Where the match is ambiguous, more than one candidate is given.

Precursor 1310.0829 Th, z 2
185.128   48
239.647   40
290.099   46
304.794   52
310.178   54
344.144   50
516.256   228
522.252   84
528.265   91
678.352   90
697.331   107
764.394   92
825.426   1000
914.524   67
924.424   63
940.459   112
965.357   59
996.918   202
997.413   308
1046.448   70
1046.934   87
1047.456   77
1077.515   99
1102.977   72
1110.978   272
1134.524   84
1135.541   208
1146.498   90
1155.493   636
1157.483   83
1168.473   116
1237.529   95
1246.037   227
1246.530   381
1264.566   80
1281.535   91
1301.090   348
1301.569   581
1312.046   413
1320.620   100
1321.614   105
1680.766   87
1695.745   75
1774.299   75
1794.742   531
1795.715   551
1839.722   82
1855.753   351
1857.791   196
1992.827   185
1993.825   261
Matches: {"IAVDEVHC[+57.0215]C[+57.0215]SQWGHDFRPDYK": "very high"}
Theoretical neutral mass: 2618.1431 Da
Precursor error: +3.1 ppm
Share of listed intensity explained: 68%
Backbone bonds with an ion: 15 of 20
Protein match: ATP-dependent DNA helicase Q1 (RECQL, P46063)
Protein positions: 216-236
Organism: Homo sapiens
Measured neutral mass: 2618.151 Da
Fragment annotation: 825.426: y6; 1155.493: b19^2; 1301.569: p-NH3^2; 1794.742: b15; 1855.753: y14; 1301.090: p-H2O^2; 997.413: y15^2 isotope; 1110.978: y17^2; 1993.825: y15 isotope; 516.256: internal-DFRP; 996.918: y15^2; 1992.827: y15; 1168.473: y18^2; 940.459: y7; 1321.614: y10 isotope; 1320.620: y10; 1077.515: y8; 764.394: b7; 528.265: b5; 1281.535: b11-H2O; 678.352: y5; 1146.498: b19-H2O^2; 1134.524: y9; 522.252: y4; 1695.745: y13; 1046.448: y16^2; 924.424: b8; 310.178: y2; 344.144: internal-VDE; 185.128: b2

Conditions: The sample is from Homo sapiens. Recorded for this sample: material: peripheral blood mononuclear cell nuclear extract; treatment: none (nuclear proteome); extract: nuclear extract, FASP digest; method: label-free, SAX fractionation; fraction: SAX pH 5. Cleaved with trypsin. Ions fragmented via HCD.